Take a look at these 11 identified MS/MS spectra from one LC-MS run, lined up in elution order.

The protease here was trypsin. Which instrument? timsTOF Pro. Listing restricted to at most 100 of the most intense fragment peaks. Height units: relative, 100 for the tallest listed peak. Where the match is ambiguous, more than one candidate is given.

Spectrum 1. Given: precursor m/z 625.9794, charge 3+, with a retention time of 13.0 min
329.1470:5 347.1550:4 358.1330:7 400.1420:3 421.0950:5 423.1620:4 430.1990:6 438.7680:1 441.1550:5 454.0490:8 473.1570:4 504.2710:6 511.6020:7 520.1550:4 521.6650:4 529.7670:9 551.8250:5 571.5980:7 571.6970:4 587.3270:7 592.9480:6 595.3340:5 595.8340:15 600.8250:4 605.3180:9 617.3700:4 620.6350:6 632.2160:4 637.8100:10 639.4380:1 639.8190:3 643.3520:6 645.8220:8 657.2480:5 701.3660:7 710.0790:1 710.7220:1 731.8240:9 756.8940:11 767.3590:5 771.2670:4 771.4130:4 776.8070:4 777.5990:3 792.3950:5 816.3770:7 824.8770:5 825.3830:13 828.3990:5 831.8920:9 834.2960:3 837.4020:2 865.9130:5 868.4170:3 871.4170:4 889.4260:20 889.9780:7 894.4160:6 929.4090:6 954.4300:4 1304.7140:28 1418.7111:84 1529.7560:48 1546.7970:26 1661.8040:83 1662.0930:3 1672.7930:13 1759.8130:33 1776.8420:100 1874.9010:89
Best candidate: VDDQDNSLDRTQSRVK
Confidence in the match: highly likely
Cleavages seen: 7 of 15
Peak assignments:
ion	m/z
y(5)	617.3700
y(9)^2	551.8250
y(10)^2	595.3340
y(12)	1418.7111
y(13)	1546.7970
y(14)	1661.8040
y(15)	1776.8420
y(15)^3	592.9480
y(11)-H2O^2	643.3520
y(12)-NH3^2	701.3660
y(13)-NH3	1529.7560
y(15)-NH3	1759.8130
b(4)-NH3	441.1550
int. QDN	358.1330

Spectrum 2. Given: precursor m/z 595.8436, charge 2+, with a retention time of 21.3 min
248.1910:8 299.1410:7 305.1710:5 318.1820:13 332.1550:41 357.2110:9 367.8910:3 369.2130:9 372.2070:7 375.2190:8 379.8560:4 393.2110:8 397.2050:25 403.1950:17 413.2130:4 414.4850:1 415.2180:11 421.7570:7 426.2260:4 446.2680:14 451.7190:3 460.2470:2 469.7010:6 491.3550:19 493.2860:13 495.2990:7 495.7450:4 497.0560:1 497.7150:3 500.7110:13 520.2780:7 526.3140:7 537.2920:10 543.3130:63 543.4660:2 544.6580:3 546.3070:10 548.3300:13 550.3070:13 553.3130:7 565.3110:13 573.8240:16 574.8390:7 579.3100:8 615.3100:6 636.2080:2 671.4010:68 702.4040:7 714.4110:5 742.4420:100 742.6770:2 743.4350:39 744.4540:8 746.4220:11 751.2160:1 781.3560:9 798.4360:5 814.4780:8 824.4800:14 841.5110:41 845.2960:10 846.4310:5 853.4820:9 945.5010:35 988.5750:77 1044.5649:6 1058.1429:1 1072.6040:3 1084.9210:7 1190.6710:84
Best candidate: TTFVAKPAEVK
Confidence in the match: almost certain
Cleavages seen: 9 of 10
Peak assignments:
ion	m/z
y(3)	375.2190
y(4)	446.2680
y(5)	543.3130
y(6)	671.4010
y(7)	742.4420
y(8)	841.5110
y(9)	988.5750
b(5)	520.2780
b(9)	945.5010
b(10)	1044.5649
y(3)-H2O	357.2110
y(8)-NH3	824.4800
y(10)-NH3	1072.6040
b(3)-H2O	332.1550
b(8)-H2O	798.4360
prec	1190.6710
int. FVA	318.1820
int. PAEV	397.2050

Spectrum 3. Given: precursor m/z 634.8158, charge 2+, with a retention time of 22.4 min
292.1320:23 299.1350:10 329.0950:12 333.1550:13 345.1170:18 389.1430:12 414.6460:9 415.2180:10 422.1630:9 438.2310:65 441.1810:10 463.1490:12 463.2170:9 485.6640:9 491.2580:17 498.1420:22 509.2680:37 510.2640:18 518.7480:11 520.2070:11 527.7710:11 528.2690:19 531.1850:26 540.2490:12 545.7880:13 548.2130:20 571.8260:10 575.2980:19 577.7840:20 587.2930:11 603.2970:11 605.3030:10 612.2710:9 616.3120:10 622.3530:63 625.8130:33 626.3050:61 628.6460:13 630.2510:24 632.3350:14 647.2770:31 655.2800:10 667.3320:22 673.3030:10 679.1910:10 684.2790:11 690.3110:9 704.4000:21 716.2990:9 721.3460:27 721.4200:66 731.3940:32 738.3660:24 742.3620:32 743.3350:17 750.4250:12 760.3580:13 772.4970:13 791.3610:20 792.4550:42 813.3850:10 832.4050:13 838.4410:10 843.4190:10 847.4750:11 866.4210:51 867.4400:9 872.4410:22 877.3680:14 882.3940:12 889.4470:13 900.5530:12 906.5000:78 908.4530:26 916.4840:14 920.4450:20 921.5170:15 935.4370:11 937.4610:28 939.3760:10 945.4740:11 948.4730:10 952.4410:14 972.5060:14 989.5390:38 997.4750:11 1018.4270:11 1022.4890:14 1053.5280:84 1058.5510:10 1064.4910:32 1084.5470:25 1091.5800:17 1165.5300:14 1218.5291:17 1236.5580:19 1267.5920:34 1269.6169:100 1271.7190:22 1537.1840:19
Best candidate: NTM(+15.99)NAVIAYQK
Confidence in the match: almost certain
Cleavages seen: 7 of 10
Peak assignments:
ion	m/z
y(3)	438.2310
y(4)	509.2680
y(5)	622.3530
y(6)	721.4200
y(7)	792.4550
y(8)	906.5000
y(9)	1053.5280
b(5)	548.2130
b(6)	647.2770
b(7)	760.3580
y(4)-H2O	491.2580
y(6)-NH3	704.4000
y(9)-CH4SO	989.5390
b(3)-CH4SO	299.1350
b(3)-H2O	345.1170
b(5)-NH3	531.1850
b(6)-NH3	630.2510
b(7)-NH3	743.3350
b(8)-H2O	813.3850
prec-H2O^2	625.8130
prec-NH3^2	626.3050

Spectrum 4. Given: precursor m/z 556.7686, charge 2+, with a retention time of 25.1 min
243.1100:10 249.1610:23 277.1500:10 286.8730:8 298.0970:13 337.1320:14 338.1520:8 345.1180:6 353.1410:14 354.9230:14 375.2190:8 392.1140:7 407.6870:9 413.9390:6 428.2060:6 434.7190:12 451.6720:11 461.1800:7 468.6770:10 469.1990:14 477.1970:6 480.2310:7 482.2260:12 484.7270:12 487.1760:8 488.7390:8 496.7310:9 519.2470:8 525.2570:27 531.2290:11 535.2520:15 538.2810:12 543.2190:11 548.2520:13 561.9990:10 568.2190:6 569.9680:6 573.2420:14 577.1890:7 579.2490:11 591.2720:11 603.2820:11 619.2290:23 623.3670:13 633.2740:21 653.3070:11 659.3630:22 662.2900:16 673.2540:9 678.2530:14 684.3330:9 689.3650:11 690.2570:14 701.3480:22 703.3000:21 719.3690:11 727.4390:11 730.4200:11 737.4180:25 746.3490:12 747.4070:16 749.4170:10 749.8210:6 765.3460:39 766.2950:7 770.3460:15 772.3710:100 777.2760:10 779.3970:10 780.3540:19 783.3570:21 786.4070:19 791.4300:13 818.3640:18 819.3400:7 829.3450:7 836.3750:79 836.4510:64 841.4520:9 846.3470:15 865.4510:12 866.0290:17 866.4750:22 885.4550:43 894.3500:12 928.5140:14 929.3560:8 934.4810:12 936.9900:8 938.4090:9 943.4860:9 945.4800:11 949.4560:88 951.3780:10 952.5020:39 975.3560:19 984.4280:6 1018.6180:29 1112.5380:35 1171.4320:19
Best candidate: YLANEM(+15.99)DLK
Confidence in the match: almost certain
Cleavages seen: 5 of 8
Peak assignments:
ion	m/z
y(3)	375.2190
y(6)	765.3460
y(7)	836.3750
y(8)	949.4560
b(2)	277.1500
b(5)	591.2720
y(7)-CH4SO	772.3710
y(7)-H2O	818.3640
y(7)-NH3	819.3400
y(8)-CH4SO	885.4550
a(2)	249.1610
prec-NH3^2	548.2520

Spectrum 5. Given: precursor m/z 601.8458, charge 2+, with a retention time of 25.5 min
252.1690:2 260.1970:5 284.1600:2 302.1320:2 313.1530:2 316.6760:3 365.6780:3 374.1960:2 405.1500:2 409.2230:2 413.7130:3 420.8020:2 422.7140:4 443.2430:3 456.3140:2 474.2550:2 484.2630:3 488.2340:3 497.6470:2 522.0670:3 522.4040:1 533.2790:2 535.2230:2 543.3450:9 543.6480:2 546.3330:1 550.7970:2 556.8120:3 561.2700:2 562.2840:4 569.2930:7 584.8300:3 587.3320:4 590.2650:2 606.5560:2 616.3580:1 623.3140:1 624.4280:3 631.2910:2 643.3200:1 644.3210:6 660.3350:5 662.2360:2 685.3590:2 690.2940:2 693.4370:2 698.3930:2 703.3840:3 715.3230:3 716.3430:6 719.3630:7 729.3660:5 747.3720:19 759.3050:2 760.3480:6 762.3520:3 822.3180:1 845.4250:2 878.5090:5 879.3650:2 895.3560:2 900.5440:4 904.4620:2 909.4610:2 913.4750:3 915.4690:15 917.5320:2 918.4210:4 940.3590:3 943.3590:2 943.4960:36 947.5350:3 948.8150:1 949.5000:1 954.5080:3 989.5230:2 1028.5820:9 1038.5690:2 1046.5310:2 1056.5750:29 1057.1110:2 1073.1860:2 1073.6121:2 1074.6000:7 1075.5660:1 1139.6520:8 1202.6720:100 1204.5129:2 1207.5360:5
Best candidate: FRQEVSPVIK
Confidence in the match: highly likely
Cleavages seen: 6 of 9
Peak assignments:
ion	m/z
y(2)	260.1970
y(4)	456.3140
y(5)	543.3450
b(4)	561.2700
b(5)	660.3350
b(6)	747.3720
b(6)^2	374.1960
b(7)^2	422.7140
b(8)	943.4960
b(9)	1056.5750
b(5)-NH3	643.3200
b(6)-H2O	729.3660
b(6)-NH3^2	365.6780
b(7)-H2O^2	413.7130
b(9)-H2O	1038.5690
a(4)	533.2790
a(9)	1028.5820
prec	1202.6720
int. VSP	284.1600

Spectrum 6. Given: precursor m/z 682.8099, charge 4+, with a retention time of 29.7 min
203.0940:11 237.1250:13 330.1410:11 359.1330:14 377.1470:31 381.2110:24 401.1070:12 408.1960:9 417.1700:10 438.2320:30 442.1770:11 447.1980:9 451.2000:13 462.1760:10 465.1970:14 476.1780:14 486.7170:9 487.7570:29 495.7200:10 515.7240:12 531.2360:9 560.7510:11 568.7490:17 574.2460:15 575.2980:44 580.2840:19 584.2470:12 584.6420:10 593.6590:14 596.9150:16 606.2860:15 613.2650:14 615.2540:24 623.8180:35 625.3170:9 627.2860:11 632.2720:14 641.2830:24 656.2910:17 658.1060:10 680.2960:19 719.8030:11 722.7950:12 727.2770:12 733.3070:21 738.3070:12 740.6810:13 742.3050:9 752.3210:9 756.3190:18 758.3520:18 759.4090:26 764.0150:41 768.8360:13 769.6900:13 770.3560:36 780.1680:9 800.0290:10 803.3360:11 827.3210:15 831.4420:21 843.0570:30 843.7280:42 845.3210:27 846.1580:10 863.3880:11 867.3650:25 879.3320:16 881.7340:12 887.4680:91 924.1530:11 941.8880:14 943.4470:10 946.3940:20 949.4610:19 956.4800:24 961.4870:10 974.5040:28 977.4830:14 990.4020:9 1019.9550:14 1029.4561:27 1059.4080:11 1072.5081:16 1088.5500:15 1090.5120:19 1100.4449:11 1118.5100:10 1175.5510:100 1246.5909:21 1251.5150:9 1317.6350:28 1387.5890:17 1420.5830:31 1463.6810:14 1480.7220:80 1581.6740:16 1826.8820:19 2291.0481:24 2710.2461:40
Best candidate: SNGYANSHASSATYAASNSGAALHGYAK
Confidence in the match: almost certain
Cleavages seen: 16 of 27 | Source protein: Fibroin 2A (A0A8K1SRZ6) | Protein positions: 246-273
Peak assignments:
ion	m/z
y(3)	381.2110
y(4)	438.2320
y(5)	575.2980
y(7)	759.4090
y(9)	887.4680
y(10)	974.5040
y(10)^2	487.7570
y(11)	1088.5500
y(13)^2	623.8180
y(14)	1317.6350
y(15)	1480.7220
y(19)	1826.8820
y(20)^2	949.4610
y(23)^2	1118.5100
y(24)^3	769.6900
y(26)^3	843.0570
b(12)^2	574.2460
b(24)	2291.0481
y(10)-H2O	956.4800
y(15)-NH3	1463.6810
b(5)-NH3	476.1780
b(11)-NH3	1059.4080
b(15)-NH3^2	733.3070
b(16)-NH3^2	768.8360
int. NSGA	330.1410

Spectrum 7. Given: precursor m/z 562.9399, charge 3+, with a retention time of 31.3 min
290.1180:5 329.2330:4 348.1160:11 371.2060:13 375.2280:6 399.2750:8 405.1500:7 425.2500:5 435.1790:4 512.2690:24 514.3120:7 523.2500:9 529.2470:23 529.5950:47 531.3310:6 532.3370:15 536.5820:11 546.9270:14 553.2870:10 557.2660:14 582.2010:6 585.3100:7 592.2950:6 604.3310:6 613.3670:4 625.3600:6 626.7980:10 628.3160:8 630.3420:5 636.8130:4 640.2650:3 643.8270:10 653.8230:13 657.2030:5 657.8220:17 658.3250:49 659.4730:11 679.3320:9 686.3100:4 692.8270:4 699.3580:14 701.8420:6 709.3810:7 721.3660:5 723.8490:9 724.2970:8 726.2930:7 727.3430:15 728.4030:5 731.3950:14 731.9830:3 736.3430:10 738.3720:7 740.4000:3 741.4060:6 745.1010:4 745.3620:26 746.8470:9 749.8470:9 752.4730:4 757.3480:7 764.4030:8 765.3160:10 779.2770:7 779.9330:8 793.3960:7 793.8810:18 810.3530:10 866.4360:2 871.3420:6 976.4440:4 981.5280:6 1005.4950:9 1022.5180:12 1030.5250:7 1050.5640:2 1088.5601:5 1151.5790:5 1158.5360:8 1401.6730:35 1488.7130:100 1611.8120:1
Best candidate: TPSSYEYNVDVTRR
Confidence in the match: almost certain
Cleavages seen: 7 of 13
Peak assignments:
ion	m/z
y(4)	531.3310
y(8)	1022.5180
y(9)	1151.5790
y(10)^2	657.8220
y(11)	1401.6730
y(12)	1488.7130
y(13)^2	793.3960
y(4)-NH3	514.3120
y(6)-NH3	728.4030
y(8)-NH3	1005.4950
y(11)-NH3^2	692.8270
y(12)-NH3^2	736.3430
prec-NH3^3	557.2660

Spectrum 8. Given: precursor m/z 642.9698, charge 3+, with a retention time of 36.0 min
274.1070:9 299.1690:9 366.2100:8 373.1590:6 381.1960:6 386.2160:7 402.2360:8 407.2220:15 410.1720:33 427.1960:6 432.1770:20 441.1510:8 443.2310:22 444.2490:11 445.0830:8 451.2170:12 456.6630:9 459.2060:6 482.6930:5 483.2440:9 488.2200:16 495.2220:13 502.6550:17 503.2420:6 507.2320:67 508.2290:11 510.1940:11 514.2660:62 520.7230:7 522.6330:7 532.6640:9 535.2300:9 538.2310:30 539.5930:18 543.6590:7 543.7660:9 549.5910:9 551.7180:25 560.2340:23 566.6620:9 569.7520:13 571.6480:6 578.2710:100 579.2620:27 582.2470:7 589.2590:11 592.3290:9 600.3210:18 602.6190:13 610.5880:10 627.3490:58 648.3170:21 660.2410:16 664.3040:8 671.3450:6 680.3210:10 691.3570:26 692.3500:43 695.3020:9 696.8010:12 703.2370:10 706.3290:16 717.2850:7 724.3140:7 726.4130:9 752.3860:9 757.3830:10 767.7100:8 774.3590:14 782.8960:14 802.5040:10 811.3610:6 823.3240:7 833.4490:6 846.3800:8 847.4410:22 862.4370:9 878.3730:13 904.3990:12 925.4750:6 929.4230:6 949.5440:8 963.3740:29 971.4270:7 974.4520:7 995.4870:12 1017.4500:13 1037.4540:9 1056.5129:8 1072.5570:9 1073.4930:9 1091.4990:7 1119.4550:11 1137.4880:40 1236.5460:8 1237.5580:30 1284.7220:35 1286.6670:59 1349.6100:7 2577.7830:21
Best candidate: VYM(+15.99)QPASEGTGVIAGGAM(+15.99)R
Confidence in the match: highly likely
Cleavages seen: 8 of 18
Peak assignments:
ion	m/z
y(5)	507.2320
y(6)	578.2710
y(7)	691.3570
y(9)	847.4410
b(3)	410.1720
b(4)	538.2310
b(6)	706.3290
b(11)	1137.4880
b(12)	1236.5460
y(4)-CH4SO	386.2160
y(5)-CH4SO	443.2310
b(8)-H2O	904.3990
b(11)-CH4SO	1073.4930
int. IAGG	299.1690

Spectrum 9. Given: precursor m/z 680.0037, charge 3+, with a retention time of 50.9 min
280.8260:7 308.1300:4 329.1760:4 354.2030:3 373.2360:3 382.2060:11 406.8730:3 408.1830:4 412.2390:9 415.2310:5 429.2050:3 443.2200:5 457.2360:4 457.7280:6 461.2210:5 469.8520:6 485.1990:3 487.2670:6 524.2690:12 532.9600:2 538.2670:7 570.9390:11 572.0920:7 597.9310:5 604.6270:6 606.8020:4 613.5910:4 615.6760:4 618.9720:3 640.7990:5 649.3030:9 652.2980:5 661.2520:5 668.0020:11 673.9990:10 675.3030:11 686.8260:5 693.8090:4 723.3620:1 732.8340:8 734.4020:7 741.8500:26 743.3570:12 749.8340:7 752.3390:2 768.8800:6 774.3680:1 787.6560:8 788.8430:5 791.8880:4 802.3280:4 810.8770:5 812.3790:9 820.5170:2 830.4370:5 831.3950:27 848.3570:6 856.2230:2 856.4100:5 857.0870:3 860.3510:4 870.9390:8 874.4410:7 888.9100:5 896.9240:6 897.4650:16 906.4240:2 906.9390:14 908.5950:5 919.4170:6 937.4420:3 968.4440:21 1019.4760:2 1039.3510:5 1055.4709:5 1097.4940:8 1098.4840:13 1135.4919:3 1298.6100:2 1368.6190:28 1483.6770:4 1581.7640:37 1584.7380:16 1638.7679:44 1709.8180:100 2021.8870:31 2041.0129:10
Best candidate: GGLTAGVNASLEHGVYYSSR
Confidence in the match: almost certain
Cleavages seen: 12 of 19
Peak assignments:
ion	m/z
y(5)	675.3030
y(6)	774.3680
y(7)	831.3950
y(8)	968.4440
y(9)	1097.4940
y(11)^2	649.3030
y(12)	1368.6190
y(13)^2	741.8500
y(14)	1581.7640
y(15)	1638.7679
y(16)	1709.8180
b(4)	329.1760
b(6)	457.2360
b(18)^2	888.9100
y(11)-NH3^2	640.7990
y(13)-H2O^2	732.8340
y(15)-H2O^2	810.8770
y(17)-H2O^2	896.9240
b(5)-H2O	382.2060
b(9)-H2O	723.3620
prec-H2O^3	673.9990

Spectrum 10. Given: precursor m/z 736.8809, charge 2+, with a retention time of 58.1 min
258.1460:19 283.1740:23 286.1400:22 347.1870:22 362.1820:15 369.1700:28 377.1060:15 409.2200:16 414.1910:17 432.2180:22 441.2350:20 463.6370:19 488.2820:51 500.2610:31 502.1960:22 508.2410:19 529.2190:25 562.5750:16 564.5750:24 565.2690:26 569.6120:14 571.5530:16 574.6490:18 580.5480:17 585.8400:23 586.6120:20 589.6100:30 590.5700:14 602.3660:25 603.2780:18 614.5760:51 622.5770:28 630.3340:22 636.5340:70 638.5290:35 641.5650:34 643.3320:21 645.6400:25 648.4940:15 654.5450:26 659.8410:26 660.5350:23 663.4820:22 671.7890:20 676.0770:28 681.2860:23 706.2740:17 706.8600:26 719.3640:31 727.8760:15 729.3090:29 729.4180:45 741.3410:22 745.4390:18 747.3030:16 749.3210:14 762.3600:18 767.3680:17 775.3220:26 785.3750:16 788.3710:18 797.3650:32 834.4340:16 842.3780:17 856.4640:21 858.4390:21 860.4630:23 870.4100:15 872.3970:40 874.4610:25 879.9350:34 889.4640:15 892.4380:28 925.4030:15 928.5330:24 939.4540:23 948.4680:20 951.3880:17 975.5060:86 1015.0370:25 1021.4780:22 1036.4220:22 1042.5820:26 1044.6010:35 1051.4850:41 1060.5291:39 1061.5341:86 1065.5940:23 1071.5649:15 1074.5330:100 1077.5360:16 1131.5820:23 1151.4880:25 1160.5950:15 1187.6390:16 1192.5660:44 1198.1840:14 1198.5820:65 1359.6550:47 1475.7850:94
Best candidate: IGDLTDEQLDVVR
Confidence in the match: highly likely
Cleavages seen: 6 of 12
Peak assignments:
ion	m/z
y(4)	488.2820
y(6)	729.4180
y(9)	1074.5330
y(10)	1187.6390
y(12)	1359.6550
b(3)	286.1400
b(8)	872.3970
a(3)	258.1460
prec-H2O^2	727.8760

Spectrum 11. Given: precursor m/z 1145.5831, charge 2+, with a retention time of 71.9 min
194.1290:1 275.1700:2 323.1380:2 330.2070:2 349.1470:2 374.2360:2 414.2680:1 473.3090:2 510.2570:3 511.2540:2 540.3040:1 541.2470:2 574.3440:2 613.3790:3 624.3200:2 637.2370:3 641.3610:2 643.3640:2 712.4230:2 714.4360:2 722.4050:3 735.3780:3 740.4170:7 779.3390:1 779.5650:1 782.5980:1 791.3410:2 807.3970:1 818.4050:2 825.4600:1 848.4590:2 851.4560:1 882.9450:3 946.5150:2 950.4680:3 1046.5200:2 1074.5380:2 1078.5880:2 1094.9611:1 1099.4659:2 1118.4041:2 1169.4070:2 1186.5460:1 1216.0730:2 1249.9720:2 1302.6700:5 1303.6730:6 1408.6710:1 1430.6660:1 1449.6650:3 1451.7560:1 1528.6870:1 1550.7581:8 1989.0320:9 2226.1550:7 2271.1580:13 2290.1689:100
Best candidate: QATGAVLVTM(+15.99)GGNQVLC(+57.02)TVVGAK
Confidence in the match: highly likely
Cleavages seen: 8 of 22
Peak assignments:
ion	m/z
y(3)	275.1700
y(4)	374.2360
y(5)	473.3090
y(6)	574.3440
y(9)	946.5150
y(13)	1302.6700
y(15)	1550.7581
b(7)	641.3610
b(8)	740.4170
b(6)-H2O	510.2570
b(6)-NH3	511.2540
b(7)-NH3	624.3200
b(8)-H2O	722.4050
prec	2290.1689
y(13) isotope	1303.6730